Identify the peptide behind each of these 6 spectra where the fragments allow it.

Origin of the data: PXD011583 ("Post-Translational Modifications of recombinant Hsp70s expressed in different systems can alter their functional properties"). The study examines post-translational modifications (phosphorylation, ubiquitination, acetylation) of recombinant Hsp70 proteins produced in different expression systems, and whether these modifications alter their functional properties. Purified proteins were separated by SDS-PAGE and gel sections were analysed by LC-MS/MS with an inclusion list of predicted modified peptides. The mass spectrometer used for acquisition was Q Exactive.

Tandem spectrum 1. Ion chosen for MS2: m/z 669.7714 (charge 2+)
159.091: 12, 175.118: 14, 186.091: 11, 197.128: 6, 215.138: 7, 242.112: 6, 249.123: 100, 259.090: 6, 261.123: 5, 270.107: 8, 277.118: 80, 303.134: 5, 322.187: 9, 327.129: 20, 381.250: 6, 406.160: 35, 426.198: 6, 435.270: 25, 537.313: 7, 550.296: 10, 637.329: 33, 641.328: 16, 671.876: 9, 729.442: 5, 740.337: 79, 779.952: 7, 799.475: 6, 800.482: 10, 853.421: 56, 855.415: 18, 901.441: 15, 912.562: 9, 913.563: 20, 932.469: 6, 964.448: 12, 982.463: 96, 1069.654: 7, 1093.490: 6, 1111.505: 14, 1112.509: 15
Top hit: no reliable match
Measured neutral mass: 1337.528 Da

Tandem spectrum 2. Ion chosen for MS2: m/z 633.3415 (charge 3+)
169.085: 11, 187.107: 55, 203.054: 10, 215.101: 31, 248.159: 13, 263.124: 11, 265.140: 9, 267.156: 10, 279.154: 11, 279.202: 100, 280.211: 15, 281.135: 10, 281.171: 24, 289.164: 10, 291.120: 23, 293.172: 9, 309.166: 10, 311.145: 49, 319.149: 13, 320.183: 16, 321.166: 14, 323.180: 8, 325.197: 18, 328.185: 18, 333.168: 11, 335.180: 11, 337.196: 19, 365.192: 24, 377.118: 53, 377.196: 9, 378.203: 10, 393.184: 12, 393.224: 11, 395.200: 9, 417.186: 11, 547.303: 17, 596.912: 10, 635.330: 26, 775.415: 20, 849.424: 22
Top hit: not identified
Measured neutral mass: 1897.003 Da

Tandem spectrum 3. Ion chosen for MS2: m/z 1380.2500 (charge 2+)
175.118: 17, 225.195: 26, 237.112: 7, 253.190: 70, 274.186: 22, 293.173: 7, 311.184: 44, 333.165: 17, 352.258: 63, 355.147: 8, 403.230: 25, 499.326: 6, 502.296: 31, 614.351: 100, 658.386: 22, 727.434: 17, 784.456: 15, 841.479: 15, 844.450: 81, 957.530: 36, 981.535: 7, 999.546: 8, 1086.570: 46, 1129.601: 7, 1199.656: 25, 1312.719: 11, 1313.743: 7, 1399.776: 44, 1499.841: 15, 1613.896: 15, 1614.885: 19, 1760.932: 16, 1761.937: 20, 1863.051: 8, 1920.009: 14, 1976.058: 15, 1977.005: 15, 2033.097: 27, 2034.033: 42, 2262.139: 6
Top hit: no confident match
Measured neutral mass: 2758.485 Da

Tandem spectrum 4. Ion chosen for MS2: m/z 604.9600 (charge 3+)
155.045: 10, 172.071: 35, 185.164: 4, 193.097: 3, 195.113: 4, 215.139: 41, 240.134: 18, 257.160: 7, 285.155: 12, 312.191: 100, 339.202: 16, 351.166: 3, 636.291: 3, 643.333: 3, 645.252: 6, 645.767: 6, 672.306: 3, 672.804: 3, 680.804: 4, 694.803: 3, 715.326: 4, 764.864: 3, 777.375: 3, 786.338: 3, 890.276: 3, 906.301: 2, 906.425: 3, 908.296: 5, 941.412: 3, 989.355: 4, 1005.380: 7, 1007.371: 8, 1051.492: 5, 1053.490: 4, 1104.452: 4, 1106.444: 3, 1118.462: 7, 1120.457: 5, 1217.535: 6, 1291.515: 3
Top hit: no reliable match
Measured neutral mass: 1811.858 Da

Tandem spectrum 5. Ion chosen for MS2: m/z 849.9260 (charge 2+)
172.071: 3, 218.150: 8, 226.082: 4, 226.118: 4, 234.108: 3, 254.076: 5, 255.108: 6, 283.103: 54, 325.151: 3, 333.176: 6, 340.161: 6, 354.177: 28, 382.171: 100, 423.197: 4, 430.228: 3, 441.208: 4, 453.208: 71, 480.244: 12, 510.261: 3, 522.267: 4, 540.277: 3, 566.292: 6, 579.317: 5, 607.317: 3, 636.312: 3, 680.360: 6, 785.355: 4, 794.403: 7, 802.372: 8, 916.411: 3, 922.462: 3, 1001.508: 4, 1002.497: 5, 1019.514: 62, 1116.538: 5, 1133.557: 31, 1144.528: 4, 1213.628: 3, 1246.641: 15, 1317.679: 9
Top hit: no reliable match
Measured neutral mass: 1697.837 Da

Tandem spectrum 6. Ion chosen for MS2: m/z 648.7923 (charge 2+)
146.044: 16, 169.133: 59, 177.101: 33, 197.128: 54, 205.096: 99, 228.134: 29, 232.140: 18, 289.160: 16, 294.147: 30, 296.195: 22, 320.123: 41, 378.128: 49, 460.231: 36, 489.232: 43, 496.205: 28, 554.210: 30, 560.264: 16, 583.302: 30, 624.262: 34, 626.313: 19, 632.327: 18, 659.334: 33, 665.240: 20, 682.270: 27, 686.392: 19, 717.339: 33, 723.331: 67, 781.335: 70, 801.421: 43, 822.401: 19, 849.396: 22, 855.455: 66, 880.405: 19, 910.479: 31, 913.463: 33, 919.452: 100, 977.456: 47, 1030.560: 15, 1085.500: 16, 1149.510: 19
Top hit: no peptide assigned
Measured neutral mass: 1295.570 Da